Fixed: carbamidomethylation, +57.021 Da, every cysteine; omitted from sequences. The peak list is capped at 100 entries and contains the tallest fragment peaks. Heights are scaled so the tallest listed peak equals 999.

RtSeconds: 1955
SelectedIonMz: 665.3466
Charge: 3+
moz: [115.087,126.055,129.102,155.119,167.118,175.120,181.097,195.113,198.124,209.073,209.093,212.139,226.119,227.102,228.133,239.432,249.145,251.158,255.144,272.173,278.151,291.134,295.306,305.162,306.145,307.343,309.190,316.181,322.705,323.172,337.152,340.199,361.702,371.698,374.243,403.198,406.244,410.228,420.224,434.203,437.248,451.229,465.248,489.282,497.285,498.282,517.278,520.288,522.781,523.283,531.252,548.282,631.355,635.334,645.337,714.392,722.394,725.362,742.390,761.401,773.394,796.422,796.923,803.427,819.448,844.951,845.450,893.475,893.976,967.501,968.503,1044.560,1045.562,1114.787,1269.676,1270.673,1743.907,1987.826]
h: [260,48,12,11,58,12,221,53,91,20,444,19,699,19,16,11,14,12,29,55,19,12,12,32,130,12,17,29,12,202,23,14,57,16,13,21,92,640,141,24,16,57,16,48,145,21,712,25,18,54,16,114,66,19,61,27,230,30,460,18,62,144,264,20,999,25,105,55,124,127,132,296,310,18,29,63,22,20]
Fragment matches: 175.120 y1 +R, 272.173 y2 +P, 497.285 y4 +PQ, 249.145 y4 2+, 722.394 y6 +PQ, 361.702 y6 2+, 819.448 y7 +P, 410.228 y7 2+, 1044.560 y9 +PQ, 522.781 y9 2+, 1269.676 y11 +PQ, 635.334 y11 2+, 796.422 y14 2+ +PPQ, 844.951 y15 2+ +P, 893.475 y16 2+ +P, 209.093 b2 +(pyro)-QP, 306.145 b3 +P, 403.198 b4 +P, 725.362 b7 +PPQ, 255.144 y2-NH3, 181.097 a2, 278.151 a3, 167.118 PP-CO internal, 195.113 PP internal, 198.124 PQ-CO internal, 226.119 PQ internal, 323.172 PPQ internal, 420.224 PPPQ internal, 451.229 PQPQ internal, 517.278 PPPPQ internal, 548.282 PPQPQ internal, 645.337 PPPQPQ internal, 796.923 y14 2+ M+1, 1045.562 y9 M+1
First choice: (pyro)-QPPPPPQPQPQPPQPQPR - 99%
Elemental formula: C91H136N26O25 | Calculated mass: 1993.0170 Da | Intensity explained: 74% | Bonds covered: 10 of 17 | Protein: Myocyte-specific enhancer factor 2A (MEF2A, Q02078) | Observed mass: 1993.018 Da | Stretches of unproven order: Q1-P2, P5-Q7, P8-Q9, P10-Q11, P13-Q14, P15-Q16

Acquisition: The sample was prepared from Homo sapiens. Fragmentation was done with HCD.